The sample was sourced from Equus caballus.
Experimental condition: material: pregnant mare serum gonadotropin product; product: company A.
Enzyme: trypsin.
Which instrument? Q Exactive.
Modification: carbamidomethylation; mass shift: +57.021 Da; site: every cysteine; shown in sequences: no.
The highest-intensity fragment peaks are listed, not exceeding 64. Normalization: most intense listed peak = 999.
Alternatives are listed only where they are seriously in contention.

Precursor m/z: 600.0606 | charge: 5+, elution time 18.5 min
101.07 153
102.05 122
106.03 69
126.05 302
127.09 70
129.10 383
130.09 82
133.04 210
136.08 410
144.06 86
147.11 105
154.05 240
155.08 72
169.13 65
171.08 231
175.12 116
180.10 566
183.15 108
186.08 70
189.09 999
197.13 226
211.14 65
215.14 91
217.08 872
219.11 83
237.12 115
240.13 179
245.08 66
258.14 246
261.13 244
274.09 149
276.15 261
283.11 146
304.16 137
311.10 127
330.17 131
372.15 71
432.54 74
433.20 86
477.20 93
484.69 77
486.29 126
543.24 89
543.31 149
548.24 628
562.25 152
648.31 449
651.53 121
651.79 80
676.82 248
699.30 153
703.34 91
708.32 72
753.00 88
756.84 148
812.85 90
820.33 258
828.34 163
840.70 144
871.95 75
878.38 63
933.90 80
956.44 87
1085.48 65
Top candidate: SEIM[Oxidation]YTDEKQDQCGPLEKQ[Deamidated]HEEER
Probability correct: 0.99
Modifications: oxidation on M4 and deamidation on Q19 | Matched intensity: 57% | Cleavages seen: 15 of 23 | Observed mass: 2995.267 Da
Peaks accounted for:
101.07 153 imm. Q
102.05 122 imm. E
106.03 69 none
126.05 302 none
127.09 70 int GP-28
129.10 383 none
130.09 82 none
133.04 210 imm. C(cam)
136.08 410 imm. Y
144.06 86 none
147.11 105 none
154.05 240 none
155.08 72 int GP
169.13 65 none
171.08 231 none
175.12 116 y1
180.10 566 none
183.15 108 int PL-28
186.08 70 none
189.09 999 a2
197.13 226 none
211.14 65 int PL
215.14 91 none
217.08 872 b2
219.11 83 none
237.12 115 none
240.13 179 int EK-18
245.08 66 int DE
258.14 246 int EK
261.13 244 int IM[Oxidation]
274.09 149 none
276.15 261 none
283.11 146 int M[Oxidation]Y-28
304.16 137 y2
311.10 127 int M[Oxidation]Y
330.17 131 b3
372.15 71 none
432.54 74 y10^3+
433.20 86 y3
477.20 93 b4
484.69 77 none
486.29 126 none
543.24 89 y8^2+
543.31 149 none
548.24 628 none
562.25 152 y4
648.31 449 y10^2+
651.53 121 none
651.79 80 none
676.82 248 y11^2+
699.30 153 y5
703.34 91 none
708.32 72 none
753.00 88 none
756.84 148 y12^2+
812.85 90 none
820.33 258 none
828.34 163 y6
840.70 144 y20^3+
871.95 75 none
878.38 63 y14^2+
933.90 80 y15-17^2+
956.44 87 y7
1085.48 65 y8